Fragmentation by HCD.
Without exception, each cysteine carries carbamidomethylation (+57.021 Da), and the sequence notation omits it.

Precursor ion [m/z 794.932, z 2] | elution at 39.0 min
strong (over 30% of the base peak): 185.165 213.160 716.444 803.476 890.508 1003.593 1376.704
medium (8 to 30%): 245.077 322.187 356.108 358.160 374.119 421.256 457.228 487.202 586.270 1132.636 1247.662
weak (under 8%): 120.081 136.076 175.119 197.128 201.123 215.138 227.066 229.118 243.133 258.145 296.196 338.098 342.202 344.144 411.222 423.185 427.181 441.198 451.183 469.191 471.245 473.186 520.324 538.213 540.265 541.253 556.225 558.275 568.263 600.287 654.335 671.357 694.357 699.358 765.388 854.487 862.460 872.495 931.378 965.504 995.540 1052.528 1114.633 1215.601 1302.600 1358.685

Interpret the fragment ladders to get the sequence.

The precursor has m/z 794.932 and charge 2+, which gives a neutral mass of 1587.849 Da.

The y ions, taken from the C-terminus, build up from water plus a proton (19.018):
y1 175.119: +156.101 = R
y2 322.187: +147.068 = F
y3 421.256: +99.069 = V
y4 520.324: +99.068 = V
y6 716.444: +196.120 = maybe P + V; order not shown
y7 803.476: +87.032 = S
y8 890.508: +87.032 = S
y9 1003.593: +113.085 = L/I
y10 1132.636: +129.043 = E
y11 1247.662: +115.026 = D
y12 1376.704: +129.042 = E
How far from the last y ion to MH+? 212.15 = maybe L/I + V; order not shown

Stepping through the b ions from the N-terminus, beginning from a proton (1.007):
b2 213.160: +212.153 = maybe L/I + V; order not shown
b3 342.202: +129.042 = E
b4 457.228: +115.026 = D
b5 586.270: +129.042 = E
b6 699.358: +113.088 = L/I

Result: [212.153 Da]EDELSS[196.120 Da]VVFR, incomplete where a mass is shown. I and L are not distinguished.

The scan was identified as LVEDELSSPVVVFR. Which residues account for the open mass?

The gap of 212.153 is LV, calculated 212.152.
The gap of 196.120 is PV, calculated 196.121.
Its calculated mass is 1587.851 Da, and the precursor gives 1587.849.

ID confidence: very strong, 99%
Assignments: imm F = 120.081, y1 = 175.119, a2 = 185.165, PV internal = 197.128, LS internal = 201.123, b2 = 213.160, EL-CO internal = 215.138, ED-H2O internal = 227.066, VE internal = 229.118, EL internal = 243.133, ED internal = 245.077, PVV internal = 296.196, y2 = 322.187, b3 = 342.202, VED internal = 344.144, EDE-H2O internal = 356.108, DEL internal = 358.160, EDE internal = 374.119, y3 = 421.256, b4 = 457.228, VEDE internal = 473.186, EDEL internal = 487.202, y4 = 520.324, a5 = 558.275, b5-H2O = 568.263, b5 = 586.270, a6 = 671.357, b6 = 699.358, y6 = 716.444, y7 = 803.476, y8-H2O = 872.495, y8 = 890.508, y9 = 1003.593, y10-H2O = 1114.633, y10 = 1132.636, y11 = 1247.662, y12-H2O = 1358.685, y12 = 1376.704